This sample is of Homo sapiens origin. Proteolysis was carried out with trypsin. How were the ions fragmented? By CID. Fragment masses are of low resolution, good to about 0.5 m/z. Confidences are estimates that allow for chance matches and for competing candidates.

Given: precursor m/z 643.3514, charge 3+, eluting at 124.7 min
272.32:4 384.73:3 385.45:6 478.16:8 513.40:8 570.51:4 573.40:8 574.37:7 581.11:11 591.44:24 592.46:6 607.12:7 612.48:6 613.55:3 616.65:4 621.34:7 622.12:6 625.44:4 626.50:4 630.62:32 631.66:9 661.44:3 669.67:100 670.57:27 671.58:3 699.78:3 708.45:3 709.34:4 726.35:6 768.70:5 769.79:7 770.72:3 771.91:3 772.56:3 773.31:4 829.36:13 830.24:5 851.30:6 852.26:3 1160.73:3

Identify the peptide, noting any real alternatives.
  LNYSLPTGQWVGVQLPR, 99%

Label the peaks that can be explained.
- y(2) +PR, 272.32
- y(3) +L, 385.45
- y(4) +Q, 513.40
- y(5) +V, 612.48
- y(7) +VG, 768.70
- y(10)(2+) +GQW, 570.51
- y(13)(2+) +LPT, 726.35
- y(14)(2+) +S, 769.79
- y(15)(2+) +Y, 851.30
- b(5), 591.44
- b(10), 1160.73
- b(10)(2+), 581.11
- b(11)(2+) +V, 630.62
- b(13)(2+) +GV, 708.45
- b(15)(2+) +QL, 829.36
- b(5)-18, 573.40
- y(12)(2+) or y(6), 669.67
- b(5) 13C, 592.46
- y(5) 13C, 613.55

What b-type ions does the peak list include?
b5, b10, b11, b13 and b15.

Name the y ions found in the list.
y2, y3, y4, y5, y7, y10, y13, y14 and y15.

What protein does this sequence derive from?
Tenascin (TNC, P24821), residues 1017 to 1033.